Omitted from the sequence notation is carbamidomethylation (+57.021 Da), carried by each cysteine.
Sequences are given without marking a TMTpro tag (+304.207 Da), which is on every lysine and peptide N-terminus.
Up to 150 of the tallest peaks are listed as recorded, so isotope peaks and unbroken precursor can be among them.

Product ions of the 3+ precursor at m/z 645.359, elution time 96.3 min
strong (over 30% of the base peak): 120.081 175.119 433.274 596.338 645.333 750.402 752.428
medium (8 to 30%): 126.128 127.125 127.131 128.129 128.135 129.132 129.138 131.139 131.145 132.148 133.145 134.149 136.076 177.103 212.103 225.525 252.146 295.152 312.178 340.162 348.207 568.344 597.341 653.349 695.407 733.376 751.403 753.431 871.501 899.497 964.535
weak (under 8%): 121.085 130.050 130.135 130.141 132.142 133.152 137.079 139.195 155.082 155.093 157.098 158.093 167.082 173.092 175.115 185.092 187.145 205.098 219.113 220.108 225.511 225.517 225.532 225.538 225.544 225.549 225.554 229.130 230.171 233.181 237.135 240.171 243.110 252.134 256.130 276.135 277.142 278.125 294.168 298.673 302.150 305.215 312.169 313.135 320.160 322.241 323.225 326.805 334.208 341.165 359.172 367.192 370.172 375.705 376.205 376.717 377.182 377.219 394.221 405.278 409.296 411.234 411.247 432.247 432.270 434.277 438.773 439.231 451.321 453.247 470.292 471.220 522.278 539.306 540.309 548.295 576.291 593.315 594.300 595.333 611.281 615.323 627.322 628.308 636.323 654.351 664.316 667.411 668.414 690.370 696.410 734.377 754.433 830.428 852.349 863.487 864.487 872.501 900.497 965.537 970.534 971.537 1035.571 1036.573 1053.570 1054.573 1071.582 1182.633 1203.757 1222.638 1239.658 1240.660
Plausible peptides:
1. QYVGFATLPNQVHR [99%]
Modifications: only the fixed ones
Theoretical neutral mass: 1933.0495 Da
Intensity explained: 87%
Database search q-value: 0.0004
Observed mass: 1933.055 Da
Residues the ladder does not order: none
Ion assignments: 120.08 is immonium F, 121.09 is immonium F isotope, 126.13 is reporter, 127.13 is reporter, 127.13 is reporter, 128.13 is reporter, 128.14 is reporter, 129.13 is reporter, 129.14 is reporter, 130.14 is reporter, 130.14 is reporter, 131.14 is reporter, 131.15 is reporter, 132.14 is reporter, 132.15 is reporter, 133.15 is reporter, 133.15 is reporter, 134.15 is reporter, 136.08 is immonium Y, 137.08 is immonium Y isotope, 155.08 is AT-H2O internal, 157.10 is VG internal, 158.09 is y(1)-NH3, 173.09 is AT internal, 175.12 is y(1), 177.10 is GF-CO internal, 205.10 is GF internal, 212.10 is PN internal, 219.11 is FA internal, 237.14 is VH internal, 243.11 is NQ internal, 276.14 is GFA internal, 294.17 is y(2)-H2O, 295.15 is y(2)-NH3, 305.22 is intact tag, 312.18 is y(2), 320.16 is YVG internal, 340.16 is PNQ internal, 341.17 is PNQ internal isotope, 367.19 is y(6)-NH3^2+, 375.71 is y(6)^2+, 376.21 is y(6)^2+ isotope, 377.18 is GFAT internal, 394.22 is y(3)-NH3, 405.28 is a(1), 411.25 is y(3), 432.25 is y(7)^2+, 433.27 is b(1), 434.28 is b(1) isotope, 439.23 is PNQV internal, 453.25 is LPNQ internal, 522.28 is y(4)-NH3, 539.31 is y(4), 540.31 is y(4) isotope, 568.34 is a(2), 576.29 is PNQVH internal, 596.34 is b(2), 597.34 is b(2) isotope, 636.32 is y(5)-NH3, 653.35 is y(5), 654.35 is y(5) isotope, 667.41 is a(3), 668.41 is a(3) isotope, 695.41 is b(3), 696.41 is b(3) isotope, 733.38 is y(6)-NH3, 734.38 is y(6)-NH3 isotope, 750.40 is y(6), 751.40 is y(6) isotope, 752.43 is b(4), 753.43 is b(4) isotope, 754.43 is b(4) 2nd isotope, 863.49 is y(7), 864.49 is y(7) isotope, 871.50 is a(5), 872.50 is a(5) isotope, 899.50 is b(5), 900.50 is b(5) isotope, 964.54 is y(8), 965.54 is y(8) isotope, 970.53 is b(6), 971.54 is b(6) isotope, 1035.57 is y(9), 1036.57 is y(9) isotope, 1053.57 is b(7)-H2O, 1054.57 is b(7)-H2O isotope, 1071.58 is b(7), 1182.63 is y(10), 1222.64 is y(11)-NH3, 1239.66 is y(11), 1240.66 is y(11) isotope

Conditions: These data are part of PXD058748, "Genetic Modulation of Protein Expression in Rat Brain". Sampled organism(s): Rattus norvegicus. Recorded for this sample: material: whole brain. Protein digestion was performed with trypsin. Measured on Orbitrap Fusion (HCD).